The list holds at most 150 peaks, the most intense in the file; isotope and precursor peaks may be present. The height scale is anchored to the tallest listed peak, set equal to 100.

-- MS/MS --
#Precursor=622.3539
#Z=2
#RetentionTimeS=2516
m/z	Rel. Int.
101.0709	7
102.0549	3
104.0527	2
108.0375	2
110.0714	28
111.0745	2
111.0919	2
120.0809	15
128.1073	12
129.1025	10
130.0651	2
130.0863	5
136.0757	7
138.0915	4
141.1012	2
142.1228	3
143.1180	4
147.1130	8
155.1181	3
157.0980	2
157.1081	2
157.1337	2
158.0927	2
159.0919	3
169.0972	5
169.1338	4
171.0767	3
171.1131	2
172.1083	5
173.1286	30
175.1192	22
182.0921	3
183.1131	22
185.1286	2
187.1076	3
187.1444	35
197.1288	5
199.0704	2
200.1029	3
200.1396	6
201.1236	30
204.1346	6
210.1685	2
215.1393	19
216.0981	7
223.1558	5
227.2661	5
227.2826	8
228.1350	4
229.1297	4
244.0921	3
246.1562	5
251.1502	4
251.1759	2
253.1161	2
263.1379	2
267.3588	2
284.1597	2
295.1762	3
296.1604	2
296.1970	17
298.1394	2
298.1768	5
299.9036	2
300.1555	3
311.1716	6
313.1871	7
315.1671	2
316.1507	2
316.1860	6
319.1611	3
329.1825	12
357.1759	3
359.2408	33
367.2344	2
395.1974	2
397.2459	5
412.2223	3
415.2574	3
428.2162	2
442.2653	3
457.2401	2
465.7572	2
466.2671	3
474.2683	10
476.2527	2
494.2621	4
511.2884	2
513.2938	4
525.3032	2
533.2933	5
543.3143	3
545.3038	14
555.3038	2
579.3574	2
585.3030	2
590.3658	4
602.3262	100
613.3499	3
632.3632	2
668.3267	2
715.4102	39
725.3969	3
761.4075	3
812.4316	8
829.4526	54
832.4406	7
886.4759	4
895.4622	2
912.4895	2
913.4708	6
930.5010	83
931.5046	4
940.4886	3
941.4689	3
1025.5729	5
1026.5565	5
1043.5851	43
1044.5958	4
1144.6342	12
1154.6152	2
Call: VTLTNLGADIAR
Est. probability: 99%
Mods: none | Molecular formula: C53H94N16O18 | Calculated monoisotopic mass: 1242.6932 Da | Precursor mass error: +0.0 ppm | Share of listed intensity explained: 72% | Order not shown by the fragments: none
Matched peaks: internal LG-CO at 143.1180, y1-H2O at 157.1081, internal IA-CO at 157.1337, y1-NH3 at 158.0927, internal LG at 171.1131, a2 at 173.1286, y1 at 175.1192, b2-H2O at 183.1131, internal IA at 185.1286, internal TL-CO at 187.1444, internal TL-H2O at 197.1288, internal NL-CO at 200.1396, b2 at 201.1236, internal TL at 215.1393, internal TN at 216.0981, internal NL at 228.1350, y2-NH3 at 229.1297, internal GAD at 244.0921, y2 at 246.1562, b3-H2O at 296.1970, internal TLT-H2O at 298.1768, internal ADI at 300.1555, internal LTN-H2O at 311.1716, internal TLT at 316.1860, internal LTN at 329.1825, internal LGAD at 357.1759, y3 at 359.2408, b4-H2O at 397.2459, b4 at 415.2574, internal LTNL at 442.2653, y4-NH3 at 457.2401, y9^2 at 465.7572, y4 at 474.2683, b5-H2O at 511.2884, y10-H2O^2 at 513.2938, y5 at 545.3038, y6-NH3 at 585.3030, y6 at 602.3262, precursor-H2O^2 at 613.3499, y7 at 715.4102, y8-NH3 at 812.4316, y8 at 829.4526, y9-H2O at 912.4895, y9-NH3 at 913.4708, y9 at 930.5010, y9+i at 931.5046, y10-H2O at 1025.5729, y10-NH3 at 1026.5565, y10 at 1043.5851, y10+i at 1044.5958, y11 at 1144.6342

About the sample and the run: The proteins underwent trypsin digestion. Fragmentation type: HCD.